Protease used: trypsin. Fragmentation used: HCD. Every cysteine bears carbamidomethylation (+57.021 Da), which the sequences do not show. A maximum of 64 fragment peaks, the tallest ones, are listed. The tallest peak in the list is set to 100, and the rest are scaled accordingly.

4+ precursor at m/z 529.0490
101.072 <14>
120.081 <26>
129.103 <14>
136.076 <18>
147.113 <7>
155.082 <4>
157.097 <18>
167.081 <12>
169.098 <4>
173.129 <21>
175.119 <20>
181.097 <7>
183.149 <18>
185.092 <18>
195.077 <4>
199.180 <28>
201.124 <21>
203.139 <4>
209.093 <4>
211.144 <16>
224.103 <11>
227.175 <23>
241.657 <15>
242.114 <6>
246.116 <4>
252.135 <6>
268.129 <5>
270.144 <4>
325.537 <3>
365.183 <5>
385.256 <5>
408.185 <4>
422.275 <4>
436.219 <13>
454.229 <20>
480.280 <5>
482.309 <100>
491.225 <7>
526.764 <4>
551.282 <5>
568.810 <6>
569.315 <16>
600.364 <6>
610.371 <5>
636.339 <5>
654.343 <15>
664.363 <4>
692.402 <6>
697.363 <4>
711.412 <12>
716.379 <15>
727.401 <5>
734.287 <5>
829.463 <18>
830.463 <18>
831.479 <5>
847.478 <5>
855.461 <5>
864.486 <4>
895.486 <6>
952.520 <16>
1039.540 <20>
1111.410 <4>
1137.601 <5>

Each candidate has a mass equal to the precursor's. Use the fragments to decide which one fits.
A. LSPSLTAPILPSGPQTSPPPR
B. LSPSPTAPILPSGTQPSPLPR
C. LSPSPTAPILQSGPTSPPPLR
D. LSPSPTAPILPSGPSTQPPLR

D
The counts of b and y ions that match are 2 for A, 11 for B, 8 for C and 13 for D.

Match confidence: almost certain
Ion assignments: 101.072 Q immonium, 173.129 a2, 175.119 y1, 201.124 b2, 224.103 int PSG-H2O, 241.657 y4^2, 242.114 int PSG, 252.135 int PTA-H2O, 270.144 int PTA, 385.256 y3, 454.229 int PSPTA, 480.280 int PTAPI, 482.309 y4, 551.282 int PSPTAP, 568.810 y11^2, 610.371 y5, 636.339 b7-H2O, 654.343 b7, 711.412 y6, 864.486 b9, 895.486 y8, 952.520 y9, 1039.540 y10